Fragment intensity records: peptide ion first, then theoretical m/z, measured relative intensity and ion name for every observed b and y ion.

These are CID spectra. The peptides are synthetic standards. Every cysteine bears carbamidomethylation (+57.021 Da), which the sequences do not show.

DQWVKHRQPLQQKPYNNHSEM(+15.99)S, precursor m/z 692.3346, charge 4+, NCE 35
(244.093,0.11) b2
(253.085,0.12) y2
(265.470,0.01) b6+++
(317.503,0.02) b7+++
(329.171,0.01) b5++
(360.190,0.01) b8+++
(360.634,0.01) y6++
(382.128,0.03) y3
(392.540,0.01) b9+++
(408.177,0.01) y10+++
(430.172,0.16) b3
(430.235,0.16) b10+++
(450.863,0.02) y11+++
(469.160,0.06) y4
(472.921,0.02) b11+++
(475.751,0.06) b7++
(493.549,0.01) y12+++
(499.188,0.06) y8++
(515.608,0.03) b12+++
(529.241,0.13) b4
(531.244,0.05) y13+++
(539.781,0.14) b8++
(547.714,0.17) y9++
(558.306,0.15) b13+++
(563.595,0.04) y14+++
(588.307,0.06) b9++
(590.657,0.15) b14+++
(606.219,0.14) y5
(606.281,0.14) y15+++
(611.761,0.10) y10++
(645.011,0.20) b15+++
(657.336,0.44) b5
(658.315,0.31) y16+++
(675.791,0.05) y11++
(683.026,1.00) b16+++
(704.001,0.20) y17+++
(708.878,0.22) b11++
(720.262,0.04) y6
(746.699,0.26) y18+++
(772.908,0.57) b12++
(779.722,0.32) y19+++
(795.737,0.40) b19+++
(796.362,0.40) y13++
(834.305,0.14) y7
(836.955,0.56) b13++
(841.749,0.69) y20+++
(844.888,0.13) y14++
(884.435,0.04) y21+++
(885.482,0.08) b14++
(887.763,0.09) b21+++
(950.495,0.06) b7
(986.968,0.07) y16++
(997.368,0.03) y8
(1055.498,0.03) y17++
(1078.554,0.04) b8
(1081.056,0.01) b17++
(1094.421,0.24) y9
(1119.545,0.02) y18++
(1149.586,0.02) b18++
(1169.079,0.01) y19++
(1193.102,0.01) b19++
(1222.516,0.01) y10
(1288.691,0.01) b10
(1326.148,0.01) y21++
(1350.574,0.01) y11
(1416.750,0.01) b11

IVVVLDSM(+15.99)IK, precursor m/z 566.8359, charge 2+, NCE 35
(213.160,0.33) b2
(260.197,0.04) y2
(312.228,0.27) b3
(361.691,0.01) y6++
(407.232,0.07) y3
(411.225,0.27) y7++
(411.297,0.27) b4
(460.760,0.15) y8++
(494.264,0.12) y4
(510.294,0.03) y9++
(524.381,0.26) b5
(609.291,0.46) y5
(639.408,0.08) b6
(722.375,0.56) y6
(726.440,0.04) b7
(821.444,0.53) y7
(873.475,0.07) b8
(920.512,1.00) y8
(986.559,0.15) b9
(1019.581,0.09) y9

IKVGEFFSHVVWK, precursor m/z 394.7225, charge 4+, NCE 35
(147.113,0.01) y1
(167.100,0.01) y2++
(171.131,0.01) b3++
(223.467,0.01) y5+++
(242.186,0.01) b2
(264.163,0.03) b5++
(266.168,0.03) y4++
(301.501,0.03) y7+++
(333.192,0.02) y2
(334.698,0.03) y5++
(337.697,0.04) b6++
(341.255,0.01) b3
(349.187,0.04) b9+++
(350.524,0.13) y8+++
(378.214,0.11) y6++
(382.210,0.03) b10+++
(398.276,0.01) b4
(411.231,0.01) b7++
(412.545,0.01) y10+++
(415.233,0.01) b11+++
(432.261,0.05) y3
(445.568,0.24) y11+++
(451.748,0.21) y7++
(454.747,0.01) b8++
(477.259,0.02) b12+++
(488.266,1.00) y12+++
(523.277,0.06) b9++
(525.282,0.20) y8++
(527.319,0.04) b5
(531.329,0.03) y4
(572.811,0.01) b10++
(589.803,0.04) y9++
(618.314,0.10) y10++
(622.345,0.03) b11++
(667.848,0.05) y11++
(668.388,0.05) y5
(674.387,0.01) b6
(755.420,0.01) y6
(821.456,0.01) b7
(902.488,0.01) y7
(908.488,0.01) b8

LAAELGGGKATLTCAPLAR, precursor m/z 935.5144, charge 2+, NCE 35
(359.240,0.01) y3
(385.208,0.09) b4
(399.229,0.02) b9++
(456.293,0.31) y4
(485.272,0.03) b11++
(498.292,0.05) b5
(501.774,0.02) y9++
(527.330,0.17) y5
(537.292,0.02) y10++
(555.314,0.07) b6
(601.340,0.03) y11++
(612.335,0.04) b7
(629.850,0.02) y12++
(658.361,0.05) y13++
(669.357,0.06) b8
(672.353,0.01) b14++
(686.872,0.15) y14++
(687.361,0.39) y6
(743.414,0.51) y15++
(756.398,0.01) b16++
(788.408,0.78) y7
(797.452,0.17) b9
(807.935,0.17) y16++
(812.940,0.01) b17++
(843.454,0.27) y17++
(848.459,0.03) b18++
(868.489,0.25) b10
(878.972,0.18) y18++
(901.492,0.38) y8
(969.536,0.12) b11
(1002.540,0.73) y9
(1073.577,1.00) y10
(1082.620,0.20) b12
(1183.668,0.08) b13
(1201.672,0.21) y11
(1258.694,0.25) y12
(1315.715,0.28) y13
(1343.699,0.05) b14
(1372.737,0.82) y14
(1414.736,0.14) b15
(1485.821,0.14) y15
(1511.789,0.02) b16
(1614.863,0.01) y16
(1624.873,0.01) b17
(1685.900,0.01) y17
(1695.910,0.06) b18
(1756.937,0.01) y18

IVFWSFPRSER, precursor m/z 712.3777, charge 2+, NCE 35
(213.160,0.08) b2
(304.162,0.04) y2
(322.677,0.01) y5++
(360.228,0.11) b3
(391.194,0.13) y3
(396.212,0.04) y6++
(439.728,0.11) y7++
(517.285,0.02) b8++
(532.767,0.25) y8++
(546.307,0.06) b4
(547.295,0.04) y4
(560.801,0.01) b9++
(606.301,1.00) y9++
(625.322,0.03) b10++
(633.340,0.09) b5
(644.347,0.25) y5
(655.836,0.29) y10++
(780.408,0.04) b6
(791.416,0.15) y6
(877.461,0.02) b7
(878.448,0.25) y7
(1033.562,0.13) b8
(1064.527,0.13) y8
(1120.594,0.04) b9
(1211.596,0.11) y9
(1249.636,0.83) b10
(1310.664,0.01) y10

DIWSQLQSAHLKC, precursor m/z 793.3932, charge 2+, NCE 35
(229.118,0.01) b2
(307.143,0.20) y2
(358.181,0.01) y6++
(415.198,0.16) b3
(420.228,0.21) y3
(422.211,0.01) y7++
(478.753,0.01) y8++
(502.230,0.12) b4
(542.782,0.03) y9++
(557.286,0.36) y4
(583.783,0.02) b10++
(586.298,0.17) y10++
(628.324,0.20) y5
(630.288,0.15) b5
(640.325,0.01) b11++
(679.338,1.00) y11++
(704.373,0.15) b12++
(715.356,0.65) y6
(735.880,0.29) y12++
(743.372,0.37) b6
(843.414,0.34) y7
(871.431,0.12) b7
(956.498,0.49) y8
(958.463,0.10) b8
(1029.500,0.08) b9
(1084.557,0.21) y9
(1166.559,0.33) b10
(1171.589,0.48) y10
(1279.643,0.48) b11
(1357.668,0.07) y11
(1407.738,0.13) b12

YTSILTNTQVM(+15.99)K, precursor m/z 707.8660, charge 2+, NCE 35
(265.118,0.08) b2
(294.148,0.13) y2
(352.150,0.03) b3
(393.217,0.17) y3
(419.210,0.11) y7++
(465.234,0.08) b4
(475.752,0.06) y8++
(521.275,0.17) y4
(532.294,0.05) y9++
(575.810,0.27) y10++
(578.318,0.15) b5
(622.323,0.50) y5
(626.334,0.05) y11++
(679.366,0.14) b6
(736.366,0.44) y6
(793.409,0.12) b7
(837.413,1.00) y7
(894.457,0.06) b8
(950.498,0.84) y8
(1022.515,0.09) b9
(1063.582,0.13) y9
(1121.584,0.11) b10
(1150.614,0.32) y10
(1251.661,0.04) y11
(1268.619,0.16) b11

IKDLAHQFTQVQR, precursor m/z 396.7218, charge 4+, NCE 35
(121.597,0.01) b2++
(152.092,0.01) y2++
(175.119,0.08) y1
(179.110,0.01) b3++
(201.627,0.11) y3++
(242.186,0.01) b2
(265.656,0.06) y4++
(269.489,0.01) b7+++
(271.171,0.01) b5++
(303.178,0.86) y2
(316.180,0.01) y5++
(318.512,0.01) b8+++
(339.700,0.02) b6++
(348.518,0.01) y8+++
(352.194,0.32) b9+++
(357.213,0.01) b3
(402.246,0.74) y3
(409.891,0.01) y10+++
(427.903,0.29) b11+++
(448.234,0.01) y11+++
(453.743,0.01) y7++
(470.589,0.05) b12+++
(477.264,0.25) b8++
(490.932,0.01) y12+++
(527.788,0.58) b9++
(530.305,0.16) y4
(541.334,0.01) b5
(591.817,1.00) b10++
(614.333,0.01) y10++
(631.352,0.01) y5
(641.351,0.06) b11++
(678.393,0.01) b6
(705.380,0.01) b12++
(778.421,0.01) y6
(806.452,0.01) b7
(906.479,0.01) y7
(953.520,0.01) b8
(1054.568,0.01) b9